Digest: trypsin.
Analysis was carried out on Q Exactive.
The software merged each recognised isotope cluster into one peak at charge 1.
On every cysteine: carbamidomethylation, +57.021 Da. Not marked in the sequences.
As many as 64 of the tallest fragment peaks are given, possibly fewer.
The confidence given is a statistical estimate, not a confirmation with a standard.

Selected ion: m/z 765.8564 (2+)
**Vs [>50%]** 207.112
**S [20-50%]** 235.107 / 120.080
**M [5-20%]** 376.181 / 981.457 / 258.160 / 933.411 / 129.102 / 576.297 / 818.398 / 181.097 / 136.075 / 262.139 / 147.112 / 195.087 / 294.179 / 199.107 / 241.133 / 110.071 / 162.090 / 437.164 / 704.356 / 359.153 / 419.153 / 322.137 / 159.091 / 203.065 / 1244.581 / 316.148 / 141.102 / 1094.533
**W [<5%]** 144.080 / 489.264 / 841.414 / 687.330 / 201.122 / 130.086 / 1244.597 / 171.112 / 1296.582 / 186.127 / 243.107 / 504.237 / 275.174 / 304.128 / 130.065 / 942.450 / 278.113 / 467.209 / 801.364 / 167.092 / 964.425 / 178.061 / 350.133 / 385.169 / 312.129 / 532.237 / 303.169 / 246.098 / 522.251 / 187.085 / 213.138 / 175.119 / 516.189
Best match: SFSDLYNQSINDK [0.99]
Mods: none; Mass error: -1.0 ppm; Matched intensity: 66%; Order not fixed by the main ion series: S1-F2
Peak labels: y1 = 147.112, y2 = 262.139, y3 = 376.181, y4 = 489.264, y5 = 576.297, y6 = 704.356, y7 = 818.398, y8 = 981.457, y9 = 1094.533, b2 = 235.107, b3 = 322.137, b4 = 437.164, y1-H2O = 129.102, y1-NH3 = 130.086, y3-NH3 = 359.153, y6-NH3 = 687.330, y7-NH3 = 801.364, y8-NH3 = 964.425, b3-H2O = 304.128, b4-H2O = 419.153, b5-H2O = 532.237, a2 = 207.112, internal-SI = 201.122, internal-SD = 203.065, internal-NQ = 243.107, internal-YN = 278.113, internal-SDL = 316.148, internal-FSD = 350.133, F immonium = 120.080, Y immonium = 136.075